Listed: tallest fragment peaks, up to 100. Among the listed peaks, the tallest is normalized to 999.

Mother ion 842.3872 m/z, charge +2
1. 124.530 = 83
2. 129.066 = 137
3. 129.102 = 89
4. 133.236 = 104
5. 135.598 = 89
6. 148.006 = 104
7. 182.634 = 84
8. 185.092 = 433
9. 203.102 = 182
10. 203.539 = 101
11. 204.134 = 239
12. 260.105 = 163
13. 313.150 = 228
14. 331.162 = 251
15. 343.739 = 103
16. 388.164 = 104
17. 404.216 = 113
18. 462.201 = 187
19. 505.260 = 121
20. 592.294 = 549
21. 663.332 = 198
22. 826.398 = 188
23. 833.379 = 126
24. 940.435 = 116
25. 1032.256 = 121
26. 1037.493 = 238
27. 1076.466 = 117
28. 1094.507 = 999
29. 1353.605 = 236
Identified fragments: 204.134 (y2+ +GK), 404.216 (y4+ +AE), 505.260 (y5+ +T), 592.294 (y6+ +S), 663.332 (y7+ +A), 826.398 (y8+ +Y), 940.435 (y9+ +N), 1037.493 (y10+ +P), 1094.507 (y11+ +G), 1353.605 (y13+ +MQ), 203.102 (b2+ +TT), 331.162 (b3+ +Q), 462.201 (b4+ +M), 129.102 (y1-H2O+), 185.092 (b2-H2O+), 313.150 (b3-H2O+), 833.379 (p-H2O++), 260.105 (internal QM), 388.164 (internal QMQ)
Proposed sequence: TTQMQGPNYASTAEGK 99%
Formula: C69H110N20O27S | Precursor error: +1.7 ppm | Explained intensity: 82% | Bond coverage: 12 of 15 | Neutral mass: 1682.760 Da | Termini: one end was not made by the enzyme

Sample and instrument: This one is from Phormidium sp. OSCR. Sample details: material: cell pellet; treatment: 13C-bicarbonate (2% 13C); setting: stirred photobioreactor, 16:8 h light:dark. Proteolytic enzyme: trypsin. Instrument: Q Exactive (fragmentation by HCD).